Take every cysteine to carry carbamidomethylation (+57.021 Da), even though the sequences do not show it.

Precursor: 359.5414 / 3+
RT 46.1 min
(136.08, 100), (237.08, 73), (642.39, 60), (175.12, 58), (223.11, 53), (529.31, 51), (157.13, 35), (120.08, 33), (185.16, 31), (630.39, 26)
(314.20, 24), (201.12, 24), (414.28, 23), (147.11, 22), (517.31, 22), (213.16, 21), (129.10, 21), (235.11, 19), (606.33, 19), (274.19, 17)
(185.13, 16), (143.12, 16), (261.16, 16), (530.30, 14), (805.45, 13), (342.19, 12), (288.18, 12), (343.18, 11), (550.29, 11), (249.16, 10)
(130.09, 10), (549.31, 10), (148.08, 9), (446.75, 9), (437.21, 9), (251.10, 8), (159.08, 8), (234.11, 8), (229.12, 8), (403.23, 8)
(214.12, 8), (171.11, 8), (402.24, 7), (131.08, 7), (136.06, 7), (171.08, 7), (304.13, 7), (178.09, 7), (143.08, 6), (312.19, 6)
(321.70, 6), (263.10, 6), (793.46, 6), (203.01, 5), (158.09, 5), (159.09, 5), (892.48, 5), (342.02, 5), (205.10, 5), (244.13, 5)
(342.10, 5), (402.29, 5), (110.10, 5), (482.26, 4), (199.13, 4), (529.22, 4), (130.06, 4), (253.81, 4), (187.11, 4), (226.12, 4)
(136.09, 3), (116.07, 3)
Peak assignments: 157.13 a2 | 120.08 imm(F) | 147.11 y1 | 129.10 y1-H2O | 185.13 b2 | 261.16 y2 | 550.29 y5 | 130.09 y1-NH3 | 446.75 y9++ | 403.23 y4 | 131.08 y2++ | 892.48 y9 | 244.13 y2-NH3 | 482.26 y10++
Best candidate: IAAVTAFAANK
Estimated confidence: 65%
Other contenders: none of these, probability 35%
Measured neutral mass: 1075.602 Da

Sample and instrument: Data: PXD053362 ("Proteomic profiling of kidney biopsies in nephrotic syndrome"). The sample was taken from Homo sapiens. Experimental condition: material: laser-microdissected kidney biopsy tissue (FFPE); clinical group: idiopathic nephrotic syndrome. The digest was prepared with trypsin. Measured on Orbitrap Exploris 480 (HCD).